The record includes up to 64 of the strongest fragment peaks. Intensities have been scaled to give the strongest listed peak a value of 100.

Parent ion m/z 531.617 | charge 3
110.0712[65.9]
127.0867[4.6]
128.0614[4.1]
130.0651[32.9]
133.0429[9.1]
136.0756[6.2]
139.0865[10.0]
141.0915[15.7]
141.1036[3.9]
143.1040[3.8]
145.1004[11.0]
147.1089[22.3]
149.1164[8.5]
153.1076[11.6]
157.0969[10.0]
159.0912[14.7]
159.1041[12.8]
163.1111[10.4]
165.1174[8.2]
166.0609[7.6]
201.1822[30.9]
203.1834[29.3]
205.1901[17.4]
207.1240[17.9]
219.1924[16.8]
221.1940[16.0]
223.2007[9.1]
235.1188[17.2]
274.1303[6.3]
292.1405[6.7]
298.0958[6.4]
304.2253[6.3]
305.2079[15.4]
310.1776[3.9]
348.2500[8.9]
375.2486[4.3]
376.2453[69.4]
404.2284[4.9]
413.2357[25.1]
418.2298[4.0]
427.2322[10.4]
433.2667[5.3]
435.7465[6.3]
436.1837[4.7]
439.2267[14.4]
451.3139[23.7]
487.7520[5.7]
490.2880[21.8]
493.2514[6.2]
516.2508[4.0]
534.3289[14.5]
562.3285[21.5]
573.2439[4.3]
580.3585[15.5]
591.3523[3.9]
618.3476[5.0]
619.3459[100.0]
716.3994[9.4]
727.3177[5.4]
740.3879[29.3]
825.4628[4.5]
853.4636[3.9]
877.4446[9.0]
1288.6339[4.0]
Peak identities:
619.3459 b3
376.2453 b1
110.0712 immonium H
740.3879 y3
451.3139 y1
562.3285 b2
207.1240 internal PH-CO
235.1188 internal PH
580.3585 y2
159.0912 immonium W
534.3289 a2
439.2267 y4²⁺
427.2322 b5²⁺
716.3994 b4
133.0429 immonium C(cam)
877.4446 y4
348.2500 a1
292.1405 internal GPH
298.0958 internal HC[+57.0215]
487.7520 y5²⁺
825.4628 a5
418.2298 b5-H2O²⁺
853.4636 b5
591.3523 a3
Top candidate: [+304.2054]-AWGPHC[+57.0215]EK[+304.2054]
Estimated probability: 0.99
Modified residues: an iTRAQ 8-plex tag on the N-terminus, carbamidomethylation on C6 and an iTRAQ 8-plex tag on K8 | Chemical formula: C57[13C]14H109N19[15N]2O18S | Backbone bonds with an ion: 7 of 7 | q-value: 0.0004 | Precursor neutral mass: 1591.829 Da | Stretches of unproven order: none

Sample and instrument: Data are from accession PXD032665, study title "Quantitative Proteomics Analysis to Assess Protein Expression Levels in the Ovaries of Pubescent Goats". Sample species: Capra hircus. The sample: strain: Anhui white goat; material: ovary; itraq mix: prepubertal and pubertal ovaries. Proteins were proteolysed with trypsin. These spectra were measured on Q Exactive HF.